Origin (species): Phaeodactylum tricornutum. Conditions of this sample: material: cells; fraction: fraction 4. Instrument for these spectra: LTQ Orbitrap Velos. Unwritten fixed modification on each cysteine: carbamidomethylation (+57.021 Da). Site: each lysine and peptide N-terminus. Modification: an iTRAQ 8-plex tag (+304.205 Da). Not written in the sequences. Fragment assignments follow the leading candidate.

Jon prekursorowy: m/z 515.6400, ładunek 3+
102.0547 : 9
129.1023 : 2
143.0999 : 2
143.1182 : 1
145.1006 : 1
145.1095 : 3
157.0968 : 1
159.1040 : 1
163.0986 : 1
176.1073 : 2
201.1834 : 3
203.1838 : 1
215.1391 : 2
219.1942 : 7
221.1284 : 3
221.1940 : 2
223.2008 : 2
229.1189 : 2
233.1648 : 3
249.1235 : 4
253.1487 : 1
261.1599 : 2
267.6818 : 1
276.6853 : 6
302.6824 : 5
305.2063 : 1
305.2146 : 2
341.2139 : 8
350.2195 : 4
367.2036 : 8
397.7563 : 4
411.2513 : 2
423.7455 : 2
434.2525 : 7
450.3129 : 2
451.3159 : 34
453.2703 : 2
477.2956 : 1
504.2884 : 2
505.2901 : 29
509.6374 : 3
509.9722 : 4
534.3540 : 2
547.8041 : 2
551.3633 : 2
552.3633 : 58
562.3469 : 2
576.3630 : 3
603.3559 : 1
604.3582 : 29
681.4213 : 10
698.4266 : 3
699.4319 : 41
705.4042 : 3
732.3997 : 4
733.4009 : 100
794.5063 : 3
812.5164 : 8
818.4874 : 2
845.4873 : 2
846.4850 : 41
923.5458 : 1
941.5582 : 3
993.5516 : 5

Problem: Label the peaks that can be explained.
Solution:
immonium E 102.0547
int. FT-CO 221.1284
int. VE 229.1189
int. IF-CO 233.1648
int. FT 249.1235
int. IF 261.1599
y2-H2O++ 267.6818
y2++ 276.6853
whole tag 305.2146
y3-H2O++ 341.2139
y3++ 350.2195
y4-H2O++ 397.7563
b1 434.2525
y1 451.3159
a2 477.2956
b2 505.2901
precursor-H2O+++ 509.6374
precursor-H2O+++ iso1 509.9722
y2-H2O 534.3540
y2 552.3633
a3 576.3630
b3 604.3582
y3-H2O 681.4213
y3 699.4319
a4 705.4042
b4 733.4009
y4-H2O 794.5063
y4 812.5164
a5 818.4874
b5 846.4850
y5-H2O 923.5458
y5 941.5582
b6 993.5516

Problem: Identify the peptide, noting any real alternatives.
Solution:
* EAVEIFTK [99%]

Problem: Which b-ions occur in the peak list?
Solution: b1, b2, b3, b4, b5 and b6.

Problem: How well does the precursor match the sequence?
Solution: The m/z should be 515.6430 in theory, so the error is -5.8 ppm.

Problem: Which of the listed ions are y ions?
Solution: y1, y2, y3, y4 and y5.